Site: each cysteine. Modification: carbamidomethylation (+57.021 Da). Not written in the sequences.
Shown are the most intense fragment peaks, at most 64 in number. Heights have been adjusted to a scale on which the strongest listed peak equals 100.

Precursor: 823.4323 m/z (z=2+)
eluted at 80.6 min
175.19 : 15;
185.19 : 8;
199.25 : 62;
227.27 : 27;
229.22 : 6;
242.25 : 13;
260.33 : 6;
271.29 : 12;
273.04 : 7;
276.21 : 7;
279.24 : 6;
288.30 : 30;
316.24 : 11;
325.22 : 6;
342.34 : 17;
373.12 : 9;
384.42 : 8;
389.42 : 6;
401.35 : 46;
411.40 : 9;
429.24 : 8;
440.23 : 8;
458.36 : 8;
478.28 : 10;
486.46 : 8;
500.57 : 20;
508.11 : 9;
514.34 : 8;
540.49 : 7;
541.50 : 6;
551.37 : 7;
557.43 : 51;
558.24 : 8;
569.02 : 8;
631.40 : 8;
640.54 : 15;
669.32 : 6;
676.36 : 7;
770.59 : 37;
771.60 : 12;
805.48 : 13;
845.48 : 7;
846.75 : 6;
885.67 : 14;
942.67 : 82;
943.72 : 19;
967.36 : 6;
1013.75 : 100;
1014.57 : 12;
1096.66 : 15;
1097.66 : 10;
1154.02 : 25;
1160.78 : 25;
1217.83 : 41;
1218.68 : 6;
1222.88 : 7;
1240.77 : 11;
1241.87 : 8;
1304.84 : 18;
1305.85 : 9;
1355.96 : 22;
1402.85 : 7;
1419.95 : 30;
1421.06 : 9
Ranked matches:
1) LLDSGM(+15.99)AGDNVGVLLR, 99%
Modified residues: oxidation on M6; Molecular formula: C69H120N20O24S; Mass error: -0.3 ppm; Cleavages seen: 13 of 15; Source protein: Elongation factor Tu (tufA, Q9R342); Position in protein: 276-291; Taxon: Deinococcus radiodurans; Residues whose order the peaks leave open: N10-V11
Assigned peaks:
* 175.19 = y1
* 199.25 = a2
* 227.27 = b2
* 271.29 = y2-17
* 288.30 = y2
* 342.34 = b3
* 384.42 = y3-17
* 401.35 = y3
* 411.40 = b4-18
* 429.24 = b4
* 458.36 = a5
* 486.46 = b5
* 500.57 = y4
* 540.49 = y5-17
* 557.43 = y5
* 558.24 = y5 M+1
* 676.36 = a7
* 770.59 = y7
* 771.60 = y7 M+1
* 885.67 = y8
* 942.67 = y9
* 943.72 = y9 M+1
* 1013.75 = y10
* 1014.57 = y10 M+1
* 1160.78 = y11
* 1217.83 = y12
* 1218.68 = y12 M+1
* 1304.84 = y13
* 1305.85 = y13 M+1
* 1402.85 = y14-17
* 1419.95 = y14
* 1421.06 = y14 M+1

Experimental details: Protease for the digest: trypsin. Fragmentation mode: HCD. Low-resolution MS/MS; allow 0.5 m/z on fragment masses.